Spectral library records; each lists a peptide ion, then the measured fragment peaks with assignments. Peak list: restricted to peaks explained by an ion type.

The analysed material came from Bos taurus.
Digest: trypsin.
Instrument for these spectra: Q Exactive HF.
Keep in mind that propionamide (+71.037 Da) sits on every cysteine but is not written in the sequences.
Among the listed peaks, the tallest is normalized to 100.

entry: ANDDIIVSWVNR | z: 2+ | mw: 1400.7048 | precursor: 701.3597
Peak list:
158.092 / 5 a2
169.061 / 10 b2-NH3
175.119 / 10 y1
186.087 / 27 b2
201.123 / 2 DI-CO internal
229.120 / 4 DI internal
230.077 / 9 ND internal
231.060 / 3 DD internal
272.135 / 5 y2-NH3
284.089 / 6 b3-NH3
289.161 / 9 y2
301.114 / 13 b3
342.202 / 3 DII internal
344.145 / 9 DDI internal
345.104 / 14 NDD internal
371.202 / 4 y3-NH3
388.229 / 11 y3
398.130 / 5 b4-H2O
399.115 / 20 b4-NH3
416.141 / 42 b4
457.227 / 2 DDII internal
458.187 / 8 NDDI internal
501.230 / 15 a5
511.216 / 4 b5-H2O
512.199 / 9 b5-NH3
529.225 / 19 b5
574.310 / 19 y4
614.315 / 2 a6
625.284 / 3 b6-NH3
642.307 / 3 b6
644.315 / 2 y5-NH3
661.340 / 68 y5
742.396 / 2 y6-H2O
743.384 / 3 y6-NH3
760.409 / 90 y6
856.470 / 3 y7-NH3
873.493 / 100 y7
986.579 / 17 y8
1101.607 / 11 y9
1216.629 / 13 y10
Assignment confidence: 99%